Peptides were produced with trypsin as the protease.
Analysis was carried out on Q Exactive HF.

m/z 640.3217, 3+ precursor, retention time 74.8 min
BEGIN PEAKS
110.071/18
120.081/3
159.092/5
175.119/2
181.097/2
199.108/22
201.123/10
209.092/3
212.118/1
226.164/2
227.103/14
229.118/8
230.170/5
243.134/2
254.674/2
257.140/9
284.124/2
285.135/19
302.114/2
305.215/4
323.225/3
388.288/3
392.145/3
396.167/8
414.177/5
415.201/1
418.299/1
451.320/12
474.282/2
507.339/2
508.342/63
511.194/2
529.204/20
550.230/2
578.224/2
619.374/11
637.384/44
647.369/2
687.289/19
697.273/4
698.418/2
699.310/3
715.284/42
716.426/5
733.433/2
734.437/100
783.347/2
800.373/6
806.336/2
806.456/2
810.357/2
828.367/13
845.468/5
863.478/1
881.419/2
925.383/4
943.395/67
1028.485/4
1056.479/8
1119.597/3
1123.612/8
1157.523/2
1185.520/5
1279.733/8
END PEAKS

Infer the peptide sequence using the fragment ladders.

Converting the precursor at m/z 640.3217 (3+) to neutral mass gives 1917.943 Da.

Stepping through the y ions from the C-terminus, beginning from water plus a proton (19.018):
y1 451.320: +432.302 = K(+304.21)
y2 508.342: +57.022 = G
y3 637.384: +129.042 = E
y4 734.437: +97.053 = P
y5 863.478: +129.041 = E
From the final y ion to the whole peptide (MH+): 1055.47 = an unresolved gap

b ions read from the N-terminal end; the starting point is a proton (1.007):
b2 285.135: +284.128 = possibly F + H (order not shown)
b3 414.177: +129.042 = E
b4 529.204: +115.027 = D
b5 715.284: +186.080 = W
b6 828.367: +113.083 = L/I
b7 943.395: +115.028 = D
b8 1056.479: +113.084 = L/I
b9 1185.520: +129.041 = E

The steps fix {284.128}EDWLDLEPEGK(tmtpro), where a mass stands for residues that they leave open. Leu and Ile weigh the same, so both are written L.

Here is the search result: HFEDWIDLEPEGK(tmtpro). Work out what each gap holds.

The gap of 284.128 is HF, calculated 284.127.
The whole peptide comes to 1917.943 Da, against 1917.943 measured.

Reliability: 99%
Fragment assignments: [(451.320, "y1"), (226.164, "y1++"), (508.342, "y2"), (254.674, "y2++"), (637.384, "y3"), (734.437, "y4"), (863.478, "y5"), (285.135, "b2"), (414.177, "b3"), (529.204, "b4"), (715.284, "b5"), (828.367, "b6"), (943.395, "b7"), (1056.479, "b8"), (1185.520, "b9"), (619.374, "y3-H2O"), (716.426, "y4-H2O"), (845.468, "y5-H2O"), (396.167, "b3-H2O"), (511.194, "b4-H2O"), (697.273, "b5-H2O"), (810.357, "b6-H2O"), (925.383, "b7-H2O"), (257.140, "a2"), (687.289, "a5"), (800.373, "a6"), (1028.485, "a8"), (1157.523, "a9"), (199.108, "int EP-CO"), (201.123, "int ID-CO"), (209.092, "int EP-H2O"), (227.103, "int EP"), (229.118, "int ID"), (243.134, "int LE"), (284.124, "int PEG"), (302.114, "int DW"), (392.145, "int FED"), (415.201, "int DWI"), (578.224, "int FEDW"), (110.071, "H immonium"), (120.081, "F immonium"), (159.092, "W immonium"), (305.215, "whole tag")]